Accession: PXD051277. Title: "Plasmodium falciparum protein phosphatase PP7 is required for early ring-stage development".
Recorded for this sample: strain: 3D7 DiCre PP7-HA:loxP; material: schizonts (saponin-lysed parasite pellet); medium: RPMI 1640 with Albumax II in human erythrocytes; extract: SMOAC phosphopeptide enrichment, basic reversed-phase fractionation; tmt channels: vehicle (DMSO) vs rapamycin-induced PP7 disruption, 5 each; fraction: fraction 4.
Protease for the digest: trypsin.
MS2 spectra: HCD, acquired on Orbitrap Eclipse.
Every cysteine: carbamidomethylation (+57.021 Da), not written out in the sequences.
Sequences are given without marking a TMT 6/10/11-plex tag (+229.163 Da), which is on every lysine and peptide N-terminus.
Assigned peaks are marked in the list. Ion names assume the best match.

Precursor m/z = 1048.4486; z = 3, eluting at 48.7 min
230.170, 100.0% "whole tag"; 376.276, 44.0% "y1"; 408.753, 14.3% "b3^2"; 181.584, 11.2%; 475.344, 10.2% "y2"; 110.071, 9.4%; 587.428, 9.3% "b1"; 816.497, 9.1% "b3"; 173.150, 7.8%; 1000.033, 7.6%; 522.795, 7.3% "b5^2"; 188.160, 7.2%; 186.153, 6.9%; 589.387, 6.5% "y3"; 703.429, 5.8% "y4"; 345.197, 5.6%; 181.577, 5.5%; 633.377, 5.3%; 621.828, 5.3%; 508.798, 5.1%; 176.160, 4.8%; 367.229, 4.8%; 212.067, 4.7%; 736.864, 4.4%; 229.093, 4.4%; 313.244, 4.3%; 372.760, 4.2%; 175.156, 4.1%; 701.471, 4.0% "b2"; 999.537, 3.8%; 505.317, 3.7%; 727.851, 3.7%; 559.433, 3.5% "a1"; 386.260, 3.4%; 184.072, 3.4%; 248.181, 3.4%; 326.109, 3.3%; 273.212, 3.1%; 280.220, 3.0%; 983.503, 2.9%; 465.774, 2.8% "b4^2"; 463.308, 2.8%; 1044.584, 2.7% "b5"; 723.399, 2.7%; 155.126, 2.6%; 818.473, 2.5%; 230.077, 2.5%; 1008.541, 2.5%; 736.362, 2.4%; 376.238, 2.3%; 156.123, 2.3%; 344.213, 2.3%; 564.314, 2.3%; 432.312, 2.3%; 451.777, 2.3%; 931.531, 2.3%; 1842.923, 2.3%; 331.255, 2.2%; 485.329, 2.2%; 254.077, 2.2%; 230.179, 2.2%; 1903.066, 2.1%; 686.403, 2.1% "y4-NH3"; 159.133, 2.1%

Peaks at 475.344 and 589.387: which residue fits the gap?
The observed gap, 114.043, agrees with the residue mass of asparagine (N), 114.043.

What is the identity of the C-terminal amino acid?
It is lysine (K).

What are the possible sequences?
KNDNNM[+15.9949]DNDS[+79.9663]S[+79.9663]DNNNNNNVK
Confidence: 99%
Alternatives: n/a

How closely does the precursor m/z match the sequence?
A theoretical m/z of 1048.4496 puts the error at -0.9 ppm.

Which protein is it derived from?
Phosphoinositide phospholipase C (PF3D7_1013500, Q8IJR0), residues 912 to 931.

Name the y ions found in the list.
y1, y2, y3 and y4.

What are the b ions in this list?
b1, b2, b3, b4 and b5.